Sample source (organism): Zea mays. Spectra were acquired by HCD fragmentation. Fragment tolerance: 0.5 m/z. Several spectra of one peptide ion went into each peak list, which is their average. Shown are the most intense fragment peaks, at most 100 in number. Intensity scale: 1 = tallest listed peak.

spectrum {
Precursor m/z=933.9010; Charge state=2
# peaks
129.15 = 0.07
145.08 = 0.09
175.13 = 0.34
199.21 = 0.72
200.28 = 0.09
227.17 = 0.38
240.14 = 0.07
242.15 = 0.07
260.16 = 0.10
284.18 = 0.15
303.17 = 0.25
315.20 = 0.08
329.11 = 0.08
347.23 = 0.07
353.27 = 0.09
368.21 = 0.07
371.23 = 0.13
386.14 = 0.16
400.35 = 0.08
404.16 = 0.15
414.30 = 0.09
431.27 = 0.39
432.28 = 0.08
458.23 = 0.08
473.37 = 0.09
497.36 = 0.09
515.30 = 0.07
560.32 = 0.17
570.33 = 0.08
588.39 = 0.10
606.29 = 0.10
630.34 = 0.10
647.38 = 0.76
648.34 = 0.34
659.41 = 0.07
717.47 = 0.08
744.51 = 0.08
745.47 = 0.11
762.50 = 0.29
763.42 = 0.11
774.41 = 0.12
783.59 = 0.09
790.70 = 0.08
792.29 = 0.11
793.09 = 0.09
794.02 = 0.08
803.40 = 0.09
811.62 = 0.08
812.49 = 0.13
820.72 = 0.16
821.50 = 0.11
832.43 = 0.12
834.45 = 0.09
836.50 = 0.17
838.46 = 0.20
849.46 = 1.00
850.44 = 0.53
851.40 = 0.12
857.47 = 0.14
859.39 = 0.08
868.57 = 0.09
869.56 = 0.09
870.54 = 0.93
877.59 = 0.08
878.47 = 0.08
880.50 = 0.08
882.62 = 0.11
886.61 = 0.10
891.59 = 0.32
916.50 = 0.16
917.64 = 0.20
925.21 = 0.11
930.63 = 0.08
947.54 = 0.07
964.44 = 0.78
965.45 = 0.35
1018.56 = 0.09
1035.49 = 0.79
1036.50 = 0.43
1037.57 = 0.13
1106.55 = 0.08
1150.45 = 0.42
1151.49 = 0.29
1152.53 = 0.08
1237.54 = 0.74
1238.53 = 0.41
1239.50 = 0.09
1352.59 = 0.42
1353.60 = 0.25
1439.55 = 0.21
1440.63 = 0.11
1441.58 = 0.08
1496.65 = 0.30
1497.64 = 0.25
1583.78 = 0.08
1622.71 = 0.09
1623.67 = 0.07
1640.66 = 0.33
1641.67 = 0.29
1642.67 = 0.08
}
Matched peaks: y1 at 175.13, y2 at 303.17, y3 at 431.27, y4 at 560.32, y5 at 647.38, y6 at 762.50, y7 at 849.46, y8 at 964.44, y9 at 1035.49, y10 at 1150.45, y11 at 1237.54, y12 at 1352.59, y13 at 1439.55, y14 at 1496.65, y15 at 1583.78, y15++ at 792.29, y16 at 1640.66, y17++ at 877.59, b2 at 227.17, b3 at 284.18, b4 at 371.23, b6 at 515.30, b7 at 630.34, b8 at 717.47, b9 at 832.43, b11 at 1018.56, y3-NH3 at 414.30, y8-NH3 at 947.54, y16-H2O at 1622.71, y17-H2O++ at 868.57, b4-H2O at 353.27, b6-H2O at 497.36, a2 at 199.21, a5 at 400.35, prec-H2O++ at 925.21, y3 isotope at 432.28, y5 isotope at 648.34, y6 isotope at 763.42, y7 isotope at 850.44, y8 isotope at 965.45, y9 isotope at 1036.50, y10 isotope at 1151.49, y11 isotope at 1238.53, y12 isotope at 1353.60, y13 isotope at 1440.63, y14 isotope at 1497.64, y16 isotope at 1641.67
Best hit: LLGSGSDSDADSDSEQQR
Probability correct: 0.99
Mods: none
Formula: C71H115N23O36
Explained intensity: 68%
Bond coverage: 17 of 17
Order not fixed by the main ion series: none